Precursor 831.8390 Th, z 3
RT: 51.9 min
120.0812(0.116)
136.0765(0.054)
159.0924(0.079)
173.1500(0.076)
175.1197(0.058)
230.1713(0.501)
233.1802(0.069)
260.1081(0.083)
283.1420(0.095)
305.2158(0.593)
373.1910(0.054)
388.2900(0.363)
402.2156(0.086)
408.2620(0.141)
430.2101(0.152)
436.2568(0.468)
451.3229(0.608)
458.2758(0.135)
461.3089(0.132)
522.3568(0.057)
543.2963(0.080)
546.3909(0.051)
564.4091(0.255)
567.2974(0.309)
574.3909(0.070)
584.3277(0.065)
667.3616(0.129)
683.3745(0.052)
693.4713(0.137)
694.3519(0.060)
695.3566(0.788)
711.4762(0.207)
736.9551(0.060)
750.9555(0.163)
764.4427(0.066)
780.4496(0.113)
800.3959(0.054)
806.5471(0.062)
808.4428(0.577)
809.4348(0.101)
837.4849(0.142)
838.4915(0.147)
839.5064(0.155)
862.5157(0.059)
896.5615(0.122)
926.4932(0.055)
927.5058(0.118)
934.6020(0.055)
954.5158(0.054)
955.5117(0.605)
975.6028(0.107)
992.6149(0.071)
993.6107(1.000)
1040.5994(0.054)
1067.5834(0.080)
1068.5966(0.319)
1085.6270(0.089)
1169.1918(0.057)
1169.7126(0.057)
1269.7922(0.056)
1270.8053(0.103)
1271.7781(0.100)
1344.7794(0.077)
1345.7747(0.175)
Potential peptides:
#1 [TMTpro]-MMQIFIK[TMTpro]PGGAFIK[TMTpro] | 99%
Chemical formula: C99[13C]21H196N20[15N]6O25S2; Mass error: +4.8 ppm; Backbone bonds with an ion: 11 of 13; Observed mass: 2492.495 Da; Order taken from the database: G9-A11
Assignments:
993.6107  y7
695.3566  b3
451.3229  y1
955.5117  b5
305.2158  tag ion
808.4428  b4
436.2568  b1
1068.5966  b6
567.2974  b2
564.4091  y2
711.4762  y3
750.9555  b7(2+)
430.2101  int PGGAF
408.2620  a1
667.3616  a3
896.5615  y6
120.0812  F immonium
780.4496  a4
283.1420  int PGGA
260.1081  int MQ
543.2963  int PGGAFI
806.5471  int IFIK[TMTpro]
373.1910  int MQI
1040.5994  a6

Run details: The sample was taken from Mus musculus. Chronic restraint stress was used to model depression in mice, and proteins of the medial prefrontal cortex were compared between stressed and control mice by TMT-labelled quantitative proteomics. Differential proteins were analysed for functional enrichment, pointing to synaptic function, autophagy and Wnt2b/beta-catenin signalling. Conditions of this sample: material: medial prefrontal cortex. Protease used: trypsin. Data acquired on Orbitrap Fusion Lumos.